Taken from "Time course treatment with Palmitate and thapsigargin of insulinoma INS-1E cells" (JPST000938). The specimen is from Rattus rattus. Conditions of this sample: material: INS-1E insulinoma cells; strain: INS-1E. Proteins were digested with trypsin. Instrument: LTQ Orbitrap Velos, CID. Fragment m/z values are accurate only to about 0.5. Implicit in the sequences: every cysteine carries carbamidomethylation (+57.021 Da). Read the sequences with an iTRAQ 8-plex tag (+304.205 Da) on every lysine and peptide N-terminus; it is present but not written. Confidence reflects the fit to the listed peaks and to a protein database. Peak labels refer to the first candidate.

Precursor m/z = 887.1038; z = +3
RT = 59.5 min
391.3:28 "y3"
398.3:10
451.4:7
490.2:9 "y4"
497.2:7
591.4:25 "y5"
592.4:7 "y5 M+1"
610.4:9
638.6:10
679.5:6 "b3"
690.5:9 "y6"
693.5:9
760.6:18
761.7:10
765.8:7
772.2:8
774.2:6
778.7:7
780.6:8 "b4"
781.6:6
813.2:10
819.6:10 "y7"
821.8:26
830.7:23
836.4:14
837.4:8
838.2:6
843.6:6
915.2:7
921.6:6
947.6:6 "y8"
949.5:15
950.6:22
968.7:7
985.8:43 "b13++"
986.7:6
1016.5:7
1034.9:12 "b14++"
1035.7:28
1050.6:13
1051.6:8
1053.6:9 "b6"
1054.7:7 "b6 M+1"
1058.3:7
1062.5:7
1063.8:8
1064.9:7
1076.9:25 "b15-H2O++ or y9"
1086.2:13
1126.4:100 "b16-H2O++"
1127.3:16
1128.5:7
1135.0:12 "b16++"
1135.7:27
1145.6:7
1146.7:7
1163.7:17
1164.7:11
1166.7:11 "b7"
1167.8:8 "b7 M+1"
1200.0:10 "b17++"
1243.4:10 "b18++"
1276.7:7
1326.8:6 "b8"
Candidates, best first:
  QFVTCILCQEEQEVTVESR (very high, 99%)
Modifications: only the fixed ones
Chemical formula: C105[13C]7H183N30[15N]O39S2
Theoretical neutral mass: 2658.2936 Da
Error: -1.5 ppm
Bond coverage: 13 of 18
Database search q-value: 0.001